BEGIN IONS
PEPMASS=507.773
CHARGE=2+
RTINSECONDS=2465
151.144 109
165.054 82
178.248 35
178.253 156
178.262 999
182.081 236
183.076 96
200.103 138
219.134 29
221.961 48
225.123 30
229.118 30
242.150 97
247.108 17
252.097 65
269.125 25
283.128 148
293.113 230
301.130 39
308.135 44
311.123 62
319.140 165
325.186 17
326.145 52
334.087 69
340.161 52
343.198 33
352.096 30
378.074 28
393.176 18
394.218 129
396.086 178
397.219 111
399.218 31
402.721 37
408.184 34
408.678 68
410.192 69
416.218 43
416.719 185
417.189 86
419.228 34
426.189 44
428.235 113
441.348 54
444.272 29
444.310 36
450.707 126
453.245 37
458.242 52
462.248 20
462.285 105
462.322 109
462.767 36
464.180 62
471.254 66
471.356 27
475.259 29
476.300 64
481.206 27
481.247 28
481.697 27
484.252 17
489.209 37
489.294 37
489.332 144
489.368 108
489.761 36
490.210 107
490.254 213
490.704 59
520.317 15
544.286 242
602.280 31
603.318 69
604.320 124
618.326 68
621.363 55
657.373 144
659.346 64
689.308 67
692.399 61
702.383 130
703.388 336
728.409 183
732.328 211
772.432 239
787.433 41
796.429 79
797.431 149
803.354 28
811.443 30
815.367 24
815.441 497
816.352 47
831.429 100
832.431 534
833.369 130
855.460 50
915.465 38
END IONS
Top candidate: AQSALFLQH
Probability correct: 99%
PTMs: none
Molecular formula: C46H71N13O13
Calculated monoisotopic mass: 1013.5294 Da
Share of listed intensity explained: 19%
Cleavages seen: 5 of 8
Protein: Dedicator of cytokinesis protein 6 (DOCK6, Q96HP0)
Organism: Homo sapiens
Stretches of unproven order: A1-Q2, L7-H9
Fragment matches:
* 815.441 = y7
* 544.286 = y4
* 728.409 = y6
* 797.431 = y7-H2O
* 657.373 = y5
* 200.103 = b2
* 397.219 = y3
* 183.076 = b2-NH3
* 618.326 = b6
* 471.254 = b5
* 340.161 = b4-H2O
* 453.245 = b5-H2O
* 399.218 = y7-H2O++
* 269.125 = b3-H2O
Likely co-fragmented peptide: M(ox)DKLVVEY/2 at m/z 506.75, with y1 182.081, y2 311.123, y3 410.192, b5 603.318, b6 702.383, b7 831.429

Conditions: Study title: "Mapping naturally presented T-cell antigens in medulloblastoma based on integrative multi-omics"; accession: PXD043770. Material from Homo sapiens was analysed. The analysis was done without digesting the sample with a protease. Recorded with CID fragmentation (instrument: Orbitrap Fusion Lumos).